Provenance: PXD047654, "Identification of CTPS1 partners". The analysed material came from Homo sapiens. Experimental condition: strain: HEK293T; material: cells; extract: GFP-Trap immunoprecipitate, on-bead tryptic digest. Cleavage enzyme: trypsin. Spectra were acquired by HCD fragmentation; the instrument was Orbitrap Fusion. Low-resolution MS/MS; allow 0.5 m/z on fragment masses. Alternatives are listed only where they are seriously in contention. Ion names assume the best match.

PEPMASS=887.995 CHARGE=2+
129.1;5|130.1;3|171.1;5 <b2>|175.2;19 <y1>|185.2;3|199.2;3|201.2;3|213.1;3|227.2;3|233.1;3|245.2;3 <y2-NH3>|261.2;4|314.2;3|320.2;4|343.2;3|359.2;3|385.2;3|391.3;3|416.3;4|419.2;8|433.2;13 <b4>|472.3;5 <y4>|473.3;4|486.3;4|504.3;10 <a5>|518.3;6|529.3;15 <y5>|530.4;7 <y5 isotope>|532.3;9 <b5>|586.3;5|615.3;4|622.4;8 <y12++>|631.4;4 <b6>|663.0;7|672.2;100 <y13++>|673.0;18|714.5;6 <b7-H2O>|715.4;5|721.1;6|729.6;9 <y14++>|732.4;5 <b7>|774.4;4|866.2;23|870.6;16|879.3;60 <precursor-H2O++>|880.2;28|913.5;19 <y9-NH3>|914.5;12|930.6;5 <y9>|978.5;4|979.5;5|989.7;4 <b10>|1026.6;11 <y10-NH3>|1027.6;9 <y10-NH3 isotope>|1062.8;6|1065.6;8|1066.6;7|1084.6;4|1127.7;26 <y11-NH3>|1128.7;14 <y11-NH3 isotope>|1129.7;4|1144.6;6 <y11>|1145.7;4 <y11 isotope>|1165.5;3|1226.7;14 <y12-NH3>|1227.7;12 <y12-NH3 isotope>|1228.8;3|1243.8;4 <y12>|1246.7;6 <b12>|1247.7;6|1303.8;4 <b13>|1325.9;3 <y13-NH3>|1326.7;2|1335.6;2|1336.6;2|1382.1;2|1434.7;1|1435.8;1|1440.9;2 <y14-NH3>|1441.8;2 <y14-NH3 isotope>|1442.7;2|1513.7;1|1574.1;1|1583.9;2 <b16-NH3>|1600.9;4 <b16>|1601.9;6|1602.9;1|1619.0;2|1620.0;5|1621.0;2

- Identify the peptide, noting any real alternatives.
  IGFDVVTLSGTRGPLSR
Confidence: 99%

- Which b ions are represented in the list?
  b2, b4, b5, b6, b7, b10, b12, b13 and b16.

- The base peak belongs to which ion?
  That's y13++ at m/z 672.2, in other words the last 13 residues (VVTLSGTRGPLSR), charge 2+.

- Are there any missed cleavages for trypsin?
  1, located after R12.

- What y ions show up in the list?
  y1, y4, y5, y9, y11, y12, y13 and y14.